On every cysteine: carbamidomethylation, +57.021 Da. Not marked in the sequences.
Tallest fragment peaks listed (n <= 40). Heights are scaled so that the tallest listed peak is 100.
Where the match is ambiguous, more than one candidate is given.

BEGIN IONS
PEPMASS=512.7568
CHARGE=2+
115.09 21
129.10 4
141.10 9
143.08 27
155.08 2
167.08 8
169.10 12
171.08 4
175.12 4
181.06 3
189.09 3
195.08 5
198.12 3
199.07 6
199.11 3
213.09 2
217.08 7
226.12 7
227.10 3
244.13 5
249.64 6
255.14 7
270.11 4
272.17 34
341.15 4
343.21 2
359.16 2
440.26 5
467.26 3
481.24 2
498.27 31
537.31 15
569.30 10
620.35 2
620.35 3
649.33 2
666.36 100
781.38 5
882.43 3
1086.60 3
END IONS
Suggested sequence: AATDPAPEPR 99%
Mods: none; Elemental formula: C43H69N13O16; Share of listed intensity explained: 81%; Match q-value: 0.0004
Peak assignments:
115.09: a2
141.10: int. PA-CO
143.08: b2
169.10: int. PA
175.12: y1
189.09: int. TD-CO
199.07: int. TD-H2O
199.11: int. PE-CO
213.09: int. DP
217.08: int. TD
226.12: b3-H2O
227.10: int. PE
244.13: b3
255.14: y2-NH3
272.17: y2
341.15: b4-H2O
359.16: b4
481.24: y4-NH3
498.27: y4
569.30: y5
649.33: y6-NH3
666.36: y6
781.38: y7
882.43: y8

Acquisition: Organisms in this study: Spodoptera frugiperda and Trichoplusia ni. Sample conditions: strain: Sf21; material: cells; extract: tryptic peptides, high pH reversed-phase prefractionated; method: MaxQuant Andromeda peak list, HCD FTMS. Proteolysis was carried out with trypsin. These are deconvoluted peaks, so an ion of higher charge, the precursor included, can appear at its 1+ m/z.